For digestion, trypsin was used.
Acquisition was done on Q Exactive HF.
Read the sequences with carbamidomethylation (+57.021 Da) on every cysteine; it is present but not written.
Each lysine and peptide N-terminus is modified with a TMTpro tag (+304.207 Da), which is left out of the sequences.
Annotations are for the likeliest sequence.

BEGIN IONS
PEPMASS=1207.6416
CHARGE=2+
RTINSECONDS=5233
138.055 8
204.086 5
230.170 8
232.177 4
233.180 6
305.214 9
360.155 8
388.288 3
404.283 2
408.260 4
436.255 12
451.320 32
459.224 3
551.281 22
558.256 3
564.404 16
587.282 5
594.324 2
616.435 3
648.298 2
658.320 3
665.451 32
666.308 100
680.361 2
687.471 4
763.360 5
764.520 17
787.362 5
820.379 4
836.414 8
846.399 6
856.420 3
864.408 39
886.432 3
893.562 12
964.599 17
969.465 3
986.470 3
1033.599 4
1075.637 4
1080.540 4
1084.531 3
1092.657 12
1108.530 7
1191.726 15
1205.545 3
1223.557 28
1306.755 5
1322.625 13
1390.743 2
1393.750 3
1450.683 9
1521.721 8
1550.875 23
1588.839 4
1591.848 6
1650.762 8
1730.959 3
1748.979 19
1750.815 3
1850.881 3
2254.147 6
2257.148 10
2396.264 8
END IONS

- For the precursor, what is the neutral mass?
  That works out to 2413.269 Da: (m/z − 1.00728) × 2.

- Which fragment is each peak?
  451.320 y1; 564.404 y2; 665.451 y3; 764.520 y4; 893.562 y5; 964.599 y6; 1092.657 y7; 1191.726 y8; 1306.755 y9; 1550.875 y11; 1748.979 y13; 436.255 b1; 551.281 b2; 666.308 b3; 763.360 b4; 864.408 b5; 1108.530 b7; 1223.557 b8; 1322.625 b9; 1450.683 b10; 1521.721 b11; 1650.762 b12; 1850.881 b14; 1075.637 y7-NH3; 1730.959 y13-H2O; 648.298 b3-H2O; 846.399 b5-H2O; 1205.545 b8-H2O; 408.260 a1; 836.414 a5; 1080.540 a7; 360.155 internal-PFD; 459.224 internal-PFDV; 558.256 internal-PTPFD; 587.282 internal-PFDVQ; 658.320 internal-PFDVQA; 305.214 cleaved tag

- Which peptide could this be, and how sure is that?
  - MDDPTPFDVQAEVTLK - 99%